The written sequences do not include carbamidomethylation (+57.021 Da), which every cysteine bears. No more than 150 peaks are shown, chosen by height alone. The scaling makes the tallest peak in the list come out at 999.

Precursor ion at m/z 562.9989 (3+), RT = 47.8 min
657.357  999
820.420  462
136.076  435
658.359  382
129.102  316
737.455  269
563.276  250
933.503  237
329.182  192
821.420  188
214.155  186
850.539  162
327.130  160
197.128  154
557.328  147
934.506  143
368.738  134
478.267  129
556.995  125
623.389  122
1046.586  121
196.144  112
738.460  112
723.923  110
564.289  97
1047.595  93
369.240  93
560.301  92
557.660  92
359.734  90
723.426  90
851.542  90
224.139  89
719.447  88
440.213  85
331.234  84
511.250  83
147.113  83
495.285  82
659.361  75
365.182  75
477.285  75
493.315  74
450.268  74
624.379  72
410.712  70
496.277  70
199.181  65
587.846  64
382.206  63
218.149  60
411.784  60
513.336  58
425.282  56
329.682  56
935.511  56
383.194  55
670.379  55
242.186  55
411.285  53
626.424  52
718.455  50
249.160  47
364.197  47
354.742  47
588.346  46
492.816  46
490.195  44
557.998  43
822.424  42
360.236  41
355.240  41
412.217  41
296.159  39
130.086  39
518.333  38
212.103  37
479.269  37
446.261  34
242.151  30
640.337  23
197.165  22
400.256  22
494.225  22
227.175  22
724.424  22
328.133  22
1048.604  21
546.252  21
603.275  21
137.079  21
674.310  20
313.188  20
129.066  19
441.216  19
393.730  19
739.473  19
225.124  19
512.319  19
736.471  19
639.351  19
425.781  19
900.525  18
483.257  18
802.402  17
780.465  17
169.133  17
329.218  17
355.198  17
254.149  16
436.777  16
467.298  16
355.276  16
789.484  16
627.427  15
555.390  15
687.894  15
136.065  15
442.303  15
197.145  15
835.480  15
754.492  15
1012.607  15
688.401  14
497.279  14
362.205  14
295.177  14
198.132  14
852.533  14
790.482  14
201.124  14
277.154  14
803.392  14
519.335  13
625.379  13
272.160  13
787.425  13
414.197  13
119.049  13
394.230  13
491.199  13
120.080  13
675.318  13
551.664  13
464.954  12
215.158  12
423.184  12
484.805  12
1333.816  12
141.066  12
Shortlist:
* QLASIKIIYPNDLAK: 0.99
Formula: C78H131N19O22
Calculated mass: 1685.9716 Da
Explained intensity: 76%
Bonds covered: 12 of 14
Species: Homo sapiens
Precursor neutral mass: 1685.975 Da
Identified fragments:
ion	m/z
y1	147.113
y2	218.149
y3	331.234
y4	446.261
y5	560.301
y6	657.357
y6^2	329.182
y7	820.420
y7^2	410.712
y8	933.503
y9	1046.586
y10^2	587.846
y12^2	687.894
y13^2	723.426
b2	242.151
b3	313.188
b7	754.492
y1-H2O	129.102
y1-NH3	130.086
y2-NH3	201.124
y6-H2O	639.351
y6-NH3	640.337
y7-H2O	802.402
y7-NH3	803.392
b2-H2O	224.139
b2-NH3	225.124
b3-H2O	295.177
b3-NH3	296.159
b4-H2O	382.206
b4-NH3	383.194
b5-H2O	495.285
b5-NH3	496.277
b6-H2O	623.389
b6-NH3	624.379
b7-H2O	736.471
b7-NH3	737.455
b7-H2O^2	368.738
b8-NH3	850.539
b8-H2O^2	425.282
b9-H2O	1012.607
a2	214.155
parent-H2O^3	556.995
parent-NH3^3	557.328
internal II-CO	199.181
internal PN	212.103
internal II	227.175
internal IK	242.186
internal IY-CO	249.160
internal LAS-H2O	254.149
internal LAS	272.160
internal IY	277.154
internal PND	327.130
internal SIK	329.218
internal ASIK	400.256
internal NDLA	414.197
internal PNDL	440.213
internal SIKI	442.303
internal YPND	490.195
internal PNDLA	511.250
internal KIIY	518.333
immonium Y	136.076
immonium Y M+1	137.079
a2 M+1	215.158
internal PND M+1	328.133
y6^2 M+1	329.682
b7-H2O^2 M+1	369.240
b8-H2O^2 M+1	425.781
internal PNDL M+1	441.216
internal YPND M+1	491.199
b5-NH3 M+1	497.279
internal KIIY M+1	519.335
parent-NH3^3 M+1	557.660
parent-NH3^3 M+2	557.998
y10^2 M+1	588.346
b6-NH3 M+1	625.379
y6 M+1	658.359
y6 M+2	659.361
y12^2 M+1	688.401
y13^2 M+1	723.923
y13^2 M+2	724.424
b7-NH3 M+1	738.460
y7 M+1	821.420
y7 M+2	822.424
b8-NH3 M+1	851.542
y8 M+1	934.506
y8 M+2	935.511
y9 M+1	1047.595
y9 M+2	1048.604

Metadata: The sample derives from Homo sapiens. The digest was prepared with trypsin. Method used for fragmentation: HCD.